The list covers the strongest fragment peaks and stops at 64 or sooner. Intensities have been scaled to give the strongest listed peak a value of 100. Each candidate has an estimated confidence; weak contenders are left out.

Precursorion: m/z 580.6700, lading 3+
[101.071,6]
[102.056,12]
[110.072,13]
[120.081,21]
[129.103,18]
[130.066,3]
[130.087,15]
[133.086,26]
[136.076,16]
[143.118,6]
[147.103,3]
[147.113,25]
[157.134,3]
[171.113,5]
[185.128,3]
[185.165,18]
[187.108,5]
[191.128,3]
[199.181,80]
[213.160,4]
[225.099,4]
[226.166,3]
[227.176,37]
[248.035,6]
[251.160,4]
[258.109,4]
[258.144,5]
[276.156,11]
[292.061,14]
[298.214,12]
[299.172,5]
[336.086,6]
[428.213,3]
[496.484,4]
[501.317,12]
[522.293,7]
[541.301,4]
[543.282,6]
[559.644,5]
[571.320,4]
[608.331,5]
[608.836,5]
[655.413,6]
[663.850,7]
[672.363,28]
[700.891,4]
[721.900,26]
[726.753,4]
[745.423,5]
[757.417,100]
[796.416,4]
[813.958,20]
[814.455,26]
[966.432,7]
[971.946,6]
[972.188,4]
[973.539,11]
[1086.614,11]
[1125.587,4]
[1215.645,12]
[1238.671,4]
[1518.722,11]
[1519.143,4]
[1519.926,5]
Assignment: LLAVQELLDREALEK
How sure: 99%
Competing matches: none
PTMs: none | Elemental formula: C77H134N20O25 | Calculated mass: 1738.9829 Da | Mass error: +3.0 ppm | Matched intensity: 65% | Bond coverage: 10 of 14 | Precursor neutral mass: 1738.988 Da
Marked peaks: 147.113 is y1, 276.156 is y2, 745.423 is y6, 973.539 is y8, 1086.614 is y9, 608.331 is y10²⁺, 672.363 is y11²⁺, 721.900 is y12²⁺, 757.417 is y13²⁺, 813.958 is y14²⁺, 227.176 is b2, 298.214 is b3, 129.103 is y1-H2O, 130.087 is y1-NH3, 258.144 is y2-H2O, 130.066 is y2-NH3²⁺, 663.850 is y11-NH3²⁺, 199.181 is a2, 143.118 is internal AV-CO, 157.134 is internal LA-CO, 171.113 is internal AV, 185.128 is internal LA, 258.109 is internal QE, 299.172 is internal AVQ, 428.213 is internal AVQE, 101.071 is immonium Q, 102.056 is immonium E, 608.836 is y10²⁺ isotope, 814.455 is y14²⁺ isotope

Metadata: Sample from Homo sapiens. Conditions of this sample: method: Q Exactive, LC-MS/MS. Peptides were generated by digestion with trypsin. Fragmentation = HCD.